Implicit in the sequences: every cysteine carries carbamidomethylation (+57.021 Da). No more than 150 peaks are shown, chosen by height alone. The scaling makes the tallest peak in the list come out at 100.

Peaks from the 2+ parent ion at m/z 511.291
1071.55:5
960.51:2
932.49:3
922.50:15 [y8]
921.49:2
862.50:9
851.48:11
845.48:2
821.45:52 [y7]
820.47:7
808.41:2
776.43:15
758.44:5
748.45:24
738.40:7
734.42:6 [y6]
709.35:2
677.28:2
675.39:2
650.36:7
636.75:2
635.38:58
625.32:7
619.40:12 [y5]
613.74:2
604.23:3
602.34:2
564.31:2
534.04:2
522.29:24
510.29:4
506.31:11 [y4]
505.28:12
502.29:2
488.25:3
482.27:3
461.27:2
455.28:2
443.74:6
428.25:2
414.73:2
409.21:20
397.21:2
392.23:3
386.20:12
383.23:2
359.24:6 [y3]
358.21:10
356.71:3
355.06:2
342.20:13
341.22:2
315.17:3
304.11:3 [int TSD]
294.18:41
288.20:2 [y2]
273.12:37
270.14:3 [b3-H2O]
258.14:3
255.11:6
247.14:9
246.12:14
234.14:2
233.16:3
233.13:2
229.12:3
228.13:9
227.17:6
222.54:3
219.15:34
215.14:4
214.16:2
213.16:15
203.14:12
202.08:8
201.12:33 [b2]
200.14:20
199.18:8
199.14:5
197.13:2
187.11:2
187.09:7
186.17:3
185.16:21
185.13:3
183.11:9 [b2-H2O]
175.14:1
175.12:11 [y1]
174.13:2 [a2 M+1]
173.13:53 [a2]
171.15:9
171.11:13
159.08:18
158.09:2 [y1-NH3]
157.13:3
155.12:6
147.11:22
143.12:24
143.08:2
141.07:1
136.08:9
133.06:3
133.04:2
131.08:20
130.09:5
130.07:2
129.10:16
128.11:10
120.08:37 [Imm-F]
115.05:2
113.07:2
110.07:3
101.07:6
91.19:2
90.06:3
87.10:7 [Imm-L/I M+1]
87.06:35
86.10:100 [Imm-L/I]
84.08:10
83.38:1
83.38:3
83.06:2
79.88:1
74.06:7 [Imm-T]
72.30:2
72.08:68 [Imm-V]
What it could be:
- VTSDLFALR - probable, 90%
Modified residues: none; Theoretical neutral mass: 1020.5604 Da; Bond coverage: 8 of 8; Observed mass: 1020.567 Da
Probable co-eluting peptide: ASNILIDFK (2+, m/z 510.79): y1 147.11, b2 159.08, b3 273.12, y2 294.18, b4 386.20, y3 409.21, y4 522.29, y5 635.38, y7 862.50

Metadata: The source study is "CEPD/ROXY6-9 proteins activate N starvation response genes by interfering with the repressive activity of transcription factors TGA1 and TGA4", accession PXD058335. The sample material stems from Arabidopsis thaliana. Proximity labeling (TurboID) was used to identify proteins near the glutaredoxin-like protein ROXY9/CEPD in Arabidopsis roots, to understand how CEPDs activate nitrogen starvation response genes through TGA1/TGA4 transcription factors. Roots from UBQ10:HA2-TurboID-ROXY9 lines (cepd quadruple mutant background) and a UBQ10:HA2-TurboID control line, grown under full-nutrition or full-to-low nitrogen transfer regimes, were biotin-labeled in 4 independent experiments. Experimental condition: strain: Col-0; material: root; treatment: biotin 150 µM, 1 h; extract: streptavidin pull-down of biotinylated proteins. Digestion protease: trypsin. Instrument for these spectra: Q Exactive HF. Charge deconvolution was applied to those fragments whose charge was readable.